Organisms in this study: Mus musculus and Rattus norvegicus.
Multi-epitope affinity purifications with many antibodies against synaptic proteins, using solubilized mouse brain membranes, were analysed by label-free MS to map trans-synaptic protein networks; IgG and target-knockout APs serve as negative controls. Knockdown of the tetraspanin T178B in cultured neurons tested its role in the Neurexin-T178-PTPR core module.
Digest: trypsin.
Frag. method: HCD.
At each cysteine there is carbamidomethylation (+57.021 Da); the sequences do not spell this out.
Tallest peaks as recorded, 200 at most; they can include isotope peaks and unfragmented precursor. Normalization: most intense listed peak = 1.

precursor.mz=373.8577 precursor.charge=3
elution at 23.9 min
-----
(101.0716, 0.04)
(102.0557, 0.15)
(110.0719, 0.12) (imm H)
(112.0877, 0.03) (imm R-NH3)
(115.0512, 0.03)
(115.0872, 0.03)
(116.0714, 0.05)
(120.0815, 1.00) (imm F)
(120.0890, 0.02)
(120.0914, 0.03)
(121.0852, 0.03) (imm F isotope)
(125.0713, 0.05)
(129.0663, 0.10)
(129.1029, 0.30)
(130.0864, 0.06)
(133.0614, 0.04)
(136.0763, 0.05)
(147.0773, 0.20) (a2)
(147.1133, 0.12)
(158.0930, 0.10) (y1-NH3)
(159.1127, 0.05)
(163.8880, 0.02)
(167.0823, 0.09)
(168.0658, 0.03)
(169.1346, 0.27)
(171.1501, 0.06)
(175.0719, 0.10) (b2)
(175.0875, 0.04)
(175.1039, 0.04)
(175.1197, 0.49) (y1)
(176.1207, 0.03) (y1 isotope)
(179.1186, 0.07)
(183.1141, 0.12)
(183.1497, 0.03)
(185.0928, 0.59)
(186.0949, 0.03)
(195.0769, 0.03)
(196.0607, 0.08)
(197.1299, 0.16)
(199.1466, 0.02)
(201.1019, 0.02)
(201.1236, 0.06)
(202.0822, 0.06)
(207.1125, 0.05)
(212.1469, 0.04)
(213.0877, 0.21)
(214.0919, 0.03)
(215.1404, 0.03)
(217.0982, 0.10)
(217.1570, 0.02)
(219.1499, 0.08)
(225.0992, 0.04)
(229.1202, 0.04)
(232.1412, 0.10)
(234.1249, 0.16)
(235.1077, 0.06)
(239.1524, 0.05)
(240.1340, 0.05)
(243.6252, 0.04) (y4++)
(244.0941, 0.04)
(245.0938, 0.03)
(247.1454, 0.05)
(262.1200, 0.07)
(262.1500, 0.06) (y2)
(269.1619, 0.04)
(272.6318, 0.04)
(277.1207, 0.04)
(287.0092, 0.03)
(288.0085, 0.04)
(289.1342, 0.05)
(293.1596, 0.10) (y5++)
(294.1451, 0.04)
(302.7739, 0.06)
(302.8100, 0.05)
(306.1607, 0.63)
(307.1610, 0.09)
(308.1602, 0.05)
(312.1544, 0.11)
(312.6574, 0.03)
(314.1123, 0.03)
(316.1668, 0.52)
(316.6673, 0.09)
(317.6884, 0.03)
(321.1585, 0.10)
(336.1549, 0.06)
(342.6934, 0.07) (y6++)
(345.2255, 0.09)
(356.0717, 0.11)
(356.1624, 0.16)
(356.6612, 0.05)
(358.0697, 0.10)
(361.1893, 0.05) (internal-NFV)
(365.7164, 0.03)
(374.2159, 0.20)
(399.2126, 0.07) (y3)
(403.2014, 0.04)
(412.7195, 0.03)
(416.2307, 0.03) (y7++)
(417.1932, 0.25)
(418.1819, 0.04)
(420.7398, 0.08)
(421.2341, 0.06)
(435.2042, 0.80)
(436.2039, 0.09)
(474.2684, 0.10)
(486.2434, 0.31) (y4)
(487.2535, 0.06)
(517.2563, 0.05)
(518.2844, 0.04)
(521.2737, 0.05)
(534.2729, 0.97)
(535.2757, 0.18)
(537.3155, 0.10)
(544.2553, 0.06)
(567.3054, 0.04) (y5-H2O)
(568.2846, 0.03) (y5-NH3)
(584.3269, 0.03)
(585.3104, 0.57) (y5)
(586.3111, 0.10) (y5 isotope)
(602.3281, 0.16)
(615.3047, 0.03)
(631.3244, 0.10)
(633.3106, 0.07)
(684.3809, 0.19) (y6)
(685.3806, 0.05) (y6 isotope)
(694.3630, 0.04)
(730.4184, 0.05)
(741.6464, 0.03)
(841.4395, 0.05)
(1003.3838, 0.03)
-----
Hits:
- SSNFVVSHSR [0.99]
Calculated mass: 1118.5469 Da
Share of listed intensity explained: 26%
Bonds covered: 8 of 9
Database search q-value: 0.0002
Order taken from the database: none
Probably co-isolated: FDQKQELGR/3 at m/z 374.20, with 232.1412 (y2); 345.2255 (y3); 474.2684 (y4); 602.3281 (y5); 730.4184 (y6)